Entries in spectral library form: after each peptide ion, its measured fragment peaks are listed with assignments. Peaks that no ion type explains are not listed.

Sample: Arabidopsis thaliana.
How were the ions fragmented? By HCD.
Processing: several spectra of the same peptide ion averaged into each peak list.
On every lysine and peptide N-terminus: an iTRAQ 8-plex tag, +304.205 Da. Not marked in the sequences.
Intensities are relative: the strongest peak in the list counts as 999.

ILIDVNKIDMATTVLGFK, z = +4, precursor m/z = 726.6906
229.119, 140 = ID internal
305.209, 300 = intact tag
390.300, 122 = a1
418.294, 999 = b1
451.315, 672 = y1
531.378, 718 = b2
598.384, 245 = y2
644.462, 234 = b3
655.405, 744 = y3
702.953, 325 = b7^2
759.490, 720 = b4
768.488, 199 = y4
775.457, 144 = NKID internal
817.008, 391 = b9^2
858.560, 118 = b5
972.600, 75 = b6
Assignment confidence: confident

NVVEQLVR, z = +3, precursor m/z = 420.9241
158.092, 116 = y1-17
175.119, 389 = y1
274.188, 106 = y2
357.179, 75 = VEQ internal
419.252, 999 = b1
490.323, 187 = a2
515.328, 147 = y4
518.325, 402 = b2
644.376, 243 = y5
Assignment confidence: confident